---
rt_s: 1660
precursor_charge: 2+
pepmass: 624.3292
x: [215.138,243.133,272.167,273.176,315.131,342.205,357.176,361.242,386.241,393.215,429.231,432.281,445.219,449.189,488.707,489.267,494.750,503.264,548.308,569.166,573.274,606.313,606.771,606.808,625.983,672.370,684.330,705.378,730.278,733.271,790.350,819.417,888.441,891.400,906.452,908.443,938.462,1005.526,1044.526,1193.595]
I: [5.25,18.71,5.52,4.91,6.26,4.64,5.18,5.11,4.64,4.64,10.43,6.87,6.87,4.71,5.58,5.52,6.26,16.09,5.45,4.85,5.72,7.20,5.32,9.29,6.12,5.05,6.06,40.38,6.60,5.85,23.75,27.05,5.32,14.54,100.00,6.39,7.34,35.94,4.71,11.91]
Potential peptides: {"ELVSNGTDATLK": "almost certain"}
Modifications: none | Formula: C52H90N14O21 | Theoretical neutral mass: 1246.6405 Da | Bond coverage: 6 of 11 | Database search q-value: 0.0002 | Measured neutral mass: 1246.644 Da
Annotation:
m/z 906.45: y9
m/z 705.38: y7
m/z 1005.53: y10
m/z 819.42: y8
m/z 243.13: b2
m/z 503.26: y10^2+
m/z 429.23: b4
m/z 432.28: y4
m/z 445.22: y9-NH3^2+
m/z 494.75: y10-NH3^2+
m/z 684.33: b7-NH3
m/z 888.44: y9-H2O
m/z 215.14: a2
m/z 361.24: y3
m/z 342.21: b3

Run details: organism=Flavobacterium johnsoniae. Sample details: medium: CYE medium. Protease for the digest: trypsin. The mass spectrometer used for acquisition was timsTOF Pro.